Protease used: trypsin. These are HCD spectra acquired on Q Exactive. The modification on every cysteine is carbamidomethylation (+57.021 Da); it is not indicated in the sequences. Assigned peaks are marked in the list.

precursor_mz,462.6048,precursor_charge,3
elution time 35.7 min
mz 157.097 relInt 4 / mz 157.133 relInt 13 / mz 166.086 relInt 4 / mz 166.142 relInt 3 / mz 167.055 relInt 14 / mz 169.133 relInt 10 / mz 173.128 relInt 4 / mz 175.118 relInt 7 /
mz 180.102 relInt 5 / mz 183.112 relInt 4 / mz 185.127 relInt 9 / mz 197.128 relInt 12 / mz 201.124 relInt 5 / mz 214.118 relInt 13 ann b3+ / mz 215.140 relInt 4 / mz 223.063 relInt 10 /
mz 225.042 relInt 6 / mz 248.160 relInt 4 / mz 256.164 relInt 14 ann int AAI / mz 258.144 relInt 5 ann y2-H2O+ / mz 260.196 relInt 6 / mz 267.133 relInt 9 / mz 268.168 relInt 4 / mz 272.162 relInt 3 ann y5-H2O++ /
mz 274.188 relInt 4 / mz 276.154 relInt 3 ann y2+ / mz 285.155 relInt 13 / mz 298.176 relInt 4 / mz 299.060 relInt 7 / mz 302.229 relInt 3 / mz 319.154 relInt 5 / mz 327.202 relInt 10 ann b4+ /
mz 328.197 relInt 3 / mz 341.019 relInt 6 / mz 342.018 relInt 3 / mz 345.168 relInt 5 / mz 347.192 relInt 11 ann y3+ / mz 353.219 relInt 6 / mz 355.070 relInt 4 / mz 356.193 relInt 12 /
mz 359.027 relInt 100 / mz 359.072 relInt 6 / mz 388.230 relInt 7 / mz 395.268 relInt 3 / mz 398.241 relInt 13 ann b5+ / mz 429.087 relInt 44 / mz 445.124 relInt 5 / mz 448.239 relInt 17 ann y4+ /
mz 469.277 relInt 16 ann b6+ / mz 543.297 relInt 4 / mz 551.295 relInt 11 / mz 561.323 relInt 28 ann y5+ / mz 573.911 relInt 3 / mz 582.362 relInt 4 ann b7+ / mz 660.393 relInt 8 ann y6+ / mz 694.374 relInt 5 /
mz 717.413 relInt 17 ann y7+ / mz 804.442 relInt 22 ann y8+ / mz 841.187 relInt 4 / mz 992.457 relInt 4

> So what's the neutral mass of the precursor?
1384.793 Da, calculated as (m/z − 1.00728) × 3.

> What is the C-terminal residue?
K = lysine.

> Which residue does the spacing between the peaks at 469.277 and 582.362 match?
Between the peaks lies a gap of 113.085, matching leucine or isoleucine (L/I), for which the residue mass is 113.084.

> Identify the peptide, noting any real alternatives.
{"AAAIAALSGVLTAEK": "very strong, 99%"}

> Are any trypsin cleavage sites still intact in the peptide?
Zero missed sites.